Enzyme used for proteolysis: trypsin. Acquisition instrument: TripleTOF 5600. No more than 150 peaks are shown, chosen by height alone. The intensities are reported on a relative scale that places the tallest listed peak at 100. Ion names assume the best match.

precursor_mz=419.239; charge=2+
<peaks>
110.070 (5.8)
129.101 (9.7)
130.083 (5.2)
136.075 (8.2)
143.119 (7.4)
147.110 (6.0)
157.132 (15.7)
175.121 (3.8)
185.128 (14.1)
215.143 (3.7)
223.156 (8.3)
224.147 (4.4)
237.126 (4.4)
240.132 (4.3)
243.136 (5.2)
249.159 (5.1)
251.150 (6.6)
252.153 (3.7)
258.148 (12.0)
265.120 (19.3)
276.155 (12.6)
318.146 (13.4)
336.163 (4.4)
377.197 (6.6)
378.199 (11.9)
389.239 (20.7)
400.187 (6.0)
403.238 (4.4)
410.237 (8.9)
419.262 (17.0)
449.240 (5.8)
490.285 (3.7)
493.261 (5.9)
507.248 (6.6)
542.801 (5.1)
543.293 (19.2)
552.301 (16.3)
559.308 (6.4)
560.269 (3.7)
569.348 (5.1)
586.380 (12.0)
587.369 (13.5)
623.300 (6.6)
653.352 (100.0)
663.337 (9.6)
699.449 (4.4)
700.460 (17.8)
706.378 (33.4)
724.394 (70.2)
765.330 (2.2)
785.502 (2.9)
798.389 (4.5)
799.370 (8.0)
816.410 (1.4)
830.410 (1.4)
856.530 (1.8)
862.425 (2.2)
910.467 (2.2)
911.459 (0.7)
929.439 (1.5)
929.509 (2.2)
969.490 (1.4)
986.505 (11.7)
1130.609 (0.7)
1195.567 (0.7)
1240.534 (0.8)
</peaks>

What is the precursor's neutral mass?
836.463 Da [(m/z − 1.00728) × 2].

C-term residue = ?
Lysine [K].

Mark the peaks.
y1 147.110
y2 276.155
y3 389.239
y4 552.301
y5 653.352
y6 724.394
b2 185.128
b4 449.240
y1-H2O 129.101
y2-H2O 258.148
y6-H2O 706.378
a2 157.132
parent-H2O²⁺ 410.237
int LE 243.136
int TY 265.120
int TYL 378.199
Y immonium 136.075

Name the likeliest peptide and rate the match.
LATYLEK, 99%

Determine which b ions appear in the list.
b2 and b4.